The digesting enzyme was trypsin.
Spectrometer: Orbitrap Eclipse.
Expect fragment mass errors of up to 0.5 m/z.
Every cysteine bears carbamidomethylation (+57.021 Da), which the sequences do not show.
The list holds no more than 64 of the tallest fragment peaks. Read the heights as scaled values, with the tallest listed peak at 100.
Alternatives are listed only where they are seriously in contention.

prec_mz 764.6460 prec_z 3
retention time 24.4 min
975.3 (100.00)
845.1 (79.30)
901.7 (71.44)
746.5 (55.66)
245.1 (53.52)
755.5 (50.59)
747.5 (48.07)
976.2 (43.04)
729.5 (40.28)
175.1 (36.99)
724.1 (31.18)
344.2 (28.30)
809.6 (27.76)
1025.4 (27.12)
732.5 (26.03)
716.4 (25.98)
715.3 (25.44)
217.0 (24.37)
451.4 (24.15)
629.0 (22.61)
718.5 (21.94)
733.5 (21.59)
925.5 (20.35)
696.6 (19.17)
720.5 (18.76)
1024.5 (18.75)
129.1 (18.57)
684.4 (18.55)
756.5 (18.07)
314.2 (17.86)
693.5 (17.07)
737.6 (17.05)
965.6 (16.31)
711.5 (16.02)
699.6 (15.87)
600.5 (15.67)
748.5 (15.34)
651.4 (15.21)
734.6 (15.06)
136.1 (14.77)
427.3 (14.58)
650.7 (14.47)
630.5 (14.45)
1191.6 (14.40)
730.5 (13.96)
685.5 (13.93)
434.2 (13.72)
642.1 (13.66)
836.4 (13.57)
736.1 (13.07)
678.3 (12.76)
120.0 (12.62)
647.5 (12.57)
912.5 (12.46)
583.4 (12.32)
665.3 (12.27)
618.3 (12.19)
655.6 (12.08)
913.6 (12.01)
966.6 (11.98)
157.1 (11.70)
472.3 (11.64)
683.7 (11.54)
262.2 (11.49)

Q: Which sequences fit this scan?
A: DEVFLACHEHESNTCCQR (confidence 0.99)

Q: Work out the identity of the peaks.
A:
y1: 175.1
y7: 925.5
y9: 1191.6
y11++: 729.5
y12++: 809.6
y13++: 845.1
y14++: 901.7
y15++: 975.3
y16++: 1024.5
b2: 245.1
b3: 344.2
b11++: 684.4
y1-H2O: 157.1
imm F: 120.0

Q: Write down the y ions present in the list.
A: y1, y7, y9, y11, y12, y13, y14, y15 and y16.

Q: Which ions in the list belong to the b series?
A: b2, b3 and b11.

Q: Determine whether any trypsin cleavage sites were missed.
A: Zero missed sites.